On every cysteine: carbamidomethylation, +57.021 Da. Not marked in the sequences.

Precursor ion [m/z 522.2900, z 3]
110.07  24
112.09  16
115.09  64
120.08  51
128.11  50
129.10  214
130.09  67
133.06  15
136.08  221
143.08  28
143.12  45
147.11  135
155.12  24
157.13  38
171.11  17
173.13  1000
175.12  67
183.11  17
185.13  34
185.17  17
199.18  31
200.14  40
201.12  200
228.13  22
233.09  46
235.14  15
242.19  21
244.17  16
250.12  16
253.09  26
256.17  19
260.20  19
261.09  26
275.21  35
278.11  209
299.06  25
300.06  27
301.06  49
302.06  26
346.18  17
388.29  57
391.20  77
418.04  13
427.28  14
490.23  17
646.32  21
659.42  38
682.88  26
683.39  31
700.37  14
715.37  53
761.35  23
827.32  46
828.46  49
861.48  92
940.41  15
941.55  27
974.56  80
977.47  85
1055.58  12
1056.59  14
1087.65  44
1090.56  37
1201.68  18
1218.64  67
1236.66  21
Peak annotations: 112.09 [immonium R-NH3], 129.10 [y1-H2O], 130.09 [y1-NH3], 136.08 [immonium Y], 147.11 [y1], 173.13 [a2], 183.11 [b2-H2O], 200.14 [int NL-CO], 201.12 [b2], 228.13 [int NL], 242.19 [int LK], 250.12 [int YN-CO], 275.21 [y2], 278.11 [int YN], 346.18 [b3-H2O], 388.29 [y3], 391.20 [int YNL], 659.42 [y5], 682.88 [y11^2], 861.48 [y7], 974.56 [y8], 1087.65 [y9]
Best hit: TVYNLLSDRDLKK
Confidence in the match: good
Modified residues: none
Calculated mass: 1563.8621 Da
Precursor error: -8.9 ppm
Share of listed intensity explained: 66%
From protein: E3 ubiquitin-protein ligase RAD18 (RAD18, Q9NS91)
Taxon: Homo sapiens
Measured neutral mass: 1563.848 Da
Residues the ladder does not order: T1-V2, Y3-N4, S7-D8, R9-D10

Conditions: The sample is from Homo sapiens. Recorded for this sample: strain: HEK293T; material: cells; method: Q Exactive, data-dependent MS/MS. Proteins were subjected to digestion with trypsin. Fragmentation | HCD.